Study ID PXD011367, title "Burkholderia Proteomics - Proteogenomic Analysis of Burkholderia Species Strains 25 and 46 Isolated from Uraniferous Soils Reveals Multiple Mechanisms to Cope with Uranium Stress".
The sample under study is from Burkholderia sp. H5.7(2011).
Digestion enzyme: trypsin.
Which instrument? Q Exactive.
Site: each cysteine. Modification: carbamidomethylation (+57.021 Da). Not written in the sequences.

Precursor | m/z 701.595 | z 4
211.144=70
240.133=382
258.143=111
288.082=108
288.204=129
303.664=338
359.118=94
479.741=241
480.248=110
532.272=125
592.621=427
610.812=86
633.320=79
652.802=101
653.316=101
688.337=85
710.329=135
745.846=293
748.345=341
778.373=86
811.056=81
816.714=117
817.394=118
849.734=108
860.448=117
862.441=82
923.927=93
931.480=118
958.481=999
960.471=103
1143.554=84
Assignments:
288.20 y2 +IR
532.27 y4 +DE
748.35 y6 +TD
958.48 y8 +PL
479.74 y8^2
1143.55 y10 +NA
258.14 b3 +GSL
653.32 b12^2
240.13 b3-H2O
211.14 internal PL
Top hit: GSLVDADKTRFDFAHNAPLTDDEIR
Estimated confidence: high
Close rivals: none
Matched intensity: 47%
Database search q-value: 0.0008
Protein: Alanine--tRNA ligase (alaS, A0A102KBI7)
Location: 586-610